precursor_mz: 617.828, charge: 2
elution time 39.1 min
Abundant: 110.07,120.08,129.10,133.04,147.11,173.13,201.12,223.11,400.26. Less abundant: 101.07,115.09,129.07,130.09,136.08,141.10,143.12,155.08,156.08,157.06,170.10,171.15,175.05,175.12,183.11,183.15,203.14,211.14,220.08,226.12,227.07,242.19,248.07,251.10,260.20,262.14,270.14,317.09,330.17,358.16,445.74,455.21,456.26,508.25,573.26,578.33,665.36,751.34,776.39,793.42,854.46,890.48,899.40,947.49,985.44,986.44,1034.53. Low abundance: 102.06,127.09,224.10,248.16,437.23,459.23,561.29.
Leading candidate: LSSGPQSGNFLK
Chance of being right: 0.99
Chemical formula: C54H87N15O18
Theoretical neutral mass: 1233.6354 Da
Matched intensity: 38%
From protein: Caspase-1 (CASP1, Q9TV13)
Precursor neutral mass: 1233.641 Da
Peak assignments: Q immonium (101.07), F immonium (120.08), y1-H2O (129.10), y1-NH3 (130.09), y1 (147.11), a2 (173.13), b2-H2O (183.11), b2 (201.12), y2-H2O (242.19), y2 (260.20), b3-H2O (270.14), y8-NH3^2 (437.23), y8^2 (445.74), y11^2 (561.29), y5 (578.33), y6 (665.36), y7-NH3 (776.39), y7 (793.42), y8 (890.48), y9 (947.49), y10 (1034.53)

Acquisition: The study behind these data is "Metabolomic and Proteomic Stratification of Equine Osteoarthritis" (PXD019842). Sample from Equus caballus. The sample: material: synovial fluid; extract: ProteoMiner depleted. The protease used was trypsin. Recorded on Q Exactive.